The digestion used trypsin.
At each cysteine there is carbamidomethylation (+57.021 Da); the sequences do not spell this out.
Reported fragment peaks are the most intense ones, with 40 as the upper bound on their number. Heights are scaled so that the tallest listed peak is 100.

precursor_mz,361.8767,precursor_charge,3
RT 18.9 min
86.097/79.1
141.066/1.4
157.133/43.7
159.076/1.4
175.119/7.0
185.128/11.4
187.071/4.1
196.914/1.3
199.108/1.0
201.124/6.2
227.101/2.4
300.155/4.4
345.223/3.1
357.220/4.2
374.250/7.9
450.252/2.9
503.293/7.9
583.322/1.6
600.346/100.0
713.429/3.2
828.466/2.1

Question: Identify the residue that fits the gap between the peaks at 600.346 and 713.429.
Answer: A residue mass of 113.084, that of leucine or isoleucine (L/I), matches the observed gap of 113.083.

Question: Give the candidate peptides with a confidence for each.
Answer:
1. ALADIPEAKR | 0.99

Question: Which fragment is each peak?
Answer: y(5) = 600.346 | immonium L/I = 86.097 | a(2) = 157.133 | b(2) = 185.128 | y(4) = 503.293 | y(3) = 374.250 | y(1) = 175.119 | internal-LAD = 300.155 | y(6) 2+ = 357.220 | internal-AD = 187.071 | y(6) = 713.429 | y(8) 2+ = 450.252 | internal-PE = 227.101 | y(5)-NH3 = 583.322 | internal-AD-CO = 159.076 | internal-PE-CO = 199.108

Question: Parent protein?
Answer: Presequence protease, mitochondrial (SMACR_03974, A0A8S9A2H5), residues 674 to 683.

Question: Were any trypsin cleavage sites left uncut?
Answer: 1 missed, following K9.